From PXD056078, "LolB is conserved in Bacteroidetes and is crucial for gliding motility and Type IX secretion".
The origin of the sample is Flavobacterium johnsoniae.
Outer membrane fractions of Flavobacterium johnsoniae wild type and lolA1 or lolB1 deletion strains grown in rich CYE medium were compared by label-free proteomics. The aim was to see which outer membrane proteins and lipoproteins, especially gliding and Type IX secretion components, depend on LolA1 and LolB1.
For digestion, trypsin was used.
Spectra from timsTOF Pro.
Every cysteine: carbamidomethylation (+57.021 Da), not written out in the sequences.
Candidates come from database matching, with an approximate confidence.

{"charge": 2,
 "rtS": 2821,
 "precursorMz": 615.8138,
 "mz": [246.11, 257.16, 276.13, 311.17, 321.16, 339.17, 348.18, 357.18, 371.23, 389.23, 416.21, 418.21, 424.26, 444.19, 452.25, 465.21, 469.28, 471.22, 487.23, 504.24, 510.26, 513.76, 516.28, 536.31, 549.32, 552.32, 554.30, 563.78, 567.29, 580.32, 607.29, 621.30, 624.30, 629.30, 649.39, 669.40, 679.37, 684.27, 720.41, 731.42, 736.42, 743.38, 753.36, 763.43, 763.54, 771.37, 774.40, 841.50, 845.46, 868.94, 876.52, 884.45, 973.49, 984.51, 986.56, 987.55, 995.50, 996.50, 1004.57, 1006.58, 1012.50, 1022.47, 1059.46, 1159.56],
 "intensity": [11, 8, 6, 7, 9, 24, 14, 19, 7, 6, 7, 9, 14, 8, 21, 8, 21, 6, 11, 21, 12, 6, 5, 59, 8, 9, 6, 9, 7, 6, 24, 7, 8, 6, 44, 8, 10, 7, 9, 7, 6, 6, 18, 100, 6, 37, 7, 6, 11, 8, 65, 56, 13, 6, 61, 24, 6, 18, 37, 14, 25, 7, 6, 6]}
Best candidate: AFQLFDFSQK, very strong
Molecular formula: C59H83N13O16
Monoisotopic mass: 1229.6081 Da
Precursor error: +4.0 ppm
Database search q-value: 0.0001
Species: Flavobacterium johnsoniae
Measured neutral mass: 1229.613 Da
Residues the ladder does not order: D6-K10
Fragment annotation: 884.45 y7, 771.37 y6, 1012.50 y8, 607.29 prec-NH3 2+, 753.36 y6-H2O, 624.30 y5, 995.50 y8-NH3, 1159.56 y9